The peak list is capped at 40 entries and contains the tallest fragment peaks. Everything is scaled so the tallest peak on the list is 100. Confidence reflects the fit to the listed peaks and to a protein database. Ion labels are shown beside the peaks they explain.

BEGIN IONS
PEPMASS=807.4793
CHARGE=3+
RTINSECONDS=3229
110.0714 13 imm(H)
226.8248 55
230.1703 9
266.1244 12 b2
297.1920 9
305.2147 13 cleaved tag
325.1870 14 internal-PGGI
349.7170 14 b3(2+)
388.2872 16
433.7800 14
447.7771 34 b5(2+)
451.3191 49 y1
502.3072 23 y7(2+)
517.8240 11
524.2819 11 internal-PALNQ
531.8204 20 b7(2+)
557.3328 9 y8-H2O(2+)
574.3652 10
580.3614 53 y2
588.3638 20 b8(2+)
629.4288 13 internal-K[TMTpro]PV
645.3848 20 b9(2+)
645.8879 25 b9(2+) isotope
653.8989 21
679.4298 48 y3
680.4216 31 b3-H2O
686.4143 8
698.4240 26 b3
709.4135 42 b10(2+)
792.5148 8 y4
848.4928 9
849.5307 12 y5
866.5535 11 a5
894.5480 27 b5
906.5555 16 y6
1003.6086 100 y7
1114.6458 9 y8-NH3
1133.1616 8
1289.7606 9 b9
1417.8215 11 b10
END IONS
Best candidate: HQK[TMTpro]PVPALNQPGGIVEK[TMTpro]
Certainty: 99%
PTMs: a TMTpro tag on K3 and a TMTpro tag on K17 | Molecular formula: C97[13C]14H184N26[15N]4O29 | Calculated mass: 2419.4197 Da | Precursor mass error: -1.5 ppm | Cleavages seen: 13 of 16 | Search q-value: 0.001 | Observed mass: 2419.416 Da | Order not shown by the fragments: H1-Q2, P4-V5, P6-A7

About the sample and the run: The sample was digested using trypsin. Instrument of acquisition: Orbitrap Fusion Lumos.